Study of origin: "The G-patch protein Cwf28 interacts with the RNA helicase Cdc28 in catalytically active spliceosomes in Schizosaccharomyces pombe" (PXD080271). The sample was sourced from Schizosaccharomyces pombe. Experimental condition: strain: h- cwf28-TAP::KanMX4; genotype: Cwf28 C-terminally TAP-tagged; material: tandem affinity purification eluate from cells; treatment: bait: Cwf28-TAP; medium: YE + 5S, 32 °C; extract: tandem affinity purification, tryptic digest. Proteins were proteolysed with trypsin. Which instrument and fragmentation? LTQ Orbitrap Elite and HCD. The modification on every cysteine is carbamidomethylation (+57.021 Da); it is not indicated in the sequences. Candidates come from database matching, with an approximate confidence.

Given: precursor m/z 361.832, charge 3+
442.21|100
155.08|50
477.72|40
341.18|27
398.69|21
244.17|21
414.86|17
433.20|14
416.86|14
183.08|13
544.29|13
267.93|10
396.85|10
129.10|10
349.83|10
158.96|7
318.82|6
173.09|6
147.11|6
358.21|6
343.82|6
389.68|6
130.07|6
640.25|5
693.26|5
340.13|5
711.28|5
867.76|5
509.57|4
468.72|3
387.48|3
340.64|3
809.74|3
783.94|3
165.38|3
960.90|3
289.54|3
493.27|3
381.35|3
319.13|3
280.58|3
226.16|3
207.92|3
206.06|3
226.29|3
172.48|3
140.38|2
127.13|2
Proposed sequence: EASDHWNPK
Est. probability: 99%
Formula: C47H66N14O16; Taxon: Schizosaccharomyces pombe; Observed mass: 1082.474 Da
Peak labels: 129.10 y1-H2O, 147.11 y1, 173.09 a2, 183.08 b2-H2O, 226.16 y2-H2O, 244.17 y2, 318.82 y8(3+), 340.13 internal SDH, 341.18 y5(2+), 358.21 y3, 389.68 y6-H2O(2+), 398.69 y6(2+), 433.20 y7-H2O(2+), 442.21 y7(2+), 468.72 y8-H2O(2+), 477.72 y8(2+), 544.29 y4